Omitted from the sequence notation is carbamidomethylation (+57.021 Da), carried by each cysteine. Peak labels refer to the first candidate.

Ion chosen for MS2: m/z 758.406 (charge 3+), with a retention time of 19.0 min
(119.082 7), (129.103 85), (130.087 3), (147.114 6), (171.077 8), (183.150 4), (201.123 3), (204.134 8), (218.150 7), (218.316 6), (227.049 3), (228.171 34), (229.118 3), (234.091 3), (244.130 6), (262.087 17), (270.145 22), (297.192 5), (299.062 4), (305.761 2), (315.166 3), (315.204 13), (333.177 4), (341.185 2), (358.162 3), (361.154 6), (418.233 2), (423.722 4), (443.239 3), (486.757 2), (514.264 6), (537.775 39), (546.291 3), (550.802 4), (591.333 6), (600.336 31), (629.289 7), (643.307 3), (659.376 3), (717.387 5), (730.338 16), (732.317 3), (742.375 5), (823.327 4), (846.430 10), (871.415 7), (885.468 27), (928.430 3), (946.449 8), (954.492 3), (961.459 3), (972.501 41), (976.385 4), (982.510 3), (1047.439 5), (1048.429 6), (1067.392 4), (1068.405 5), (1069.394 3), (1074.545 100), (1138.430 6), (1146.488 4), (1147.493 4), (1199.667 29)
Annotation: none
Possible sequences: no reliable match

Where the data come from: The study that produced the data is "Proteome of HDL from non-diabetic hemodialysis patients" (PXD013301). The sample comes from Homo sapiens. Recorded for this sample: material: HDL from plasma; clinical group: healthy control (potential kidney donor). Protein digestion was performed with trypsin. Note that the instrument was Q Exactive.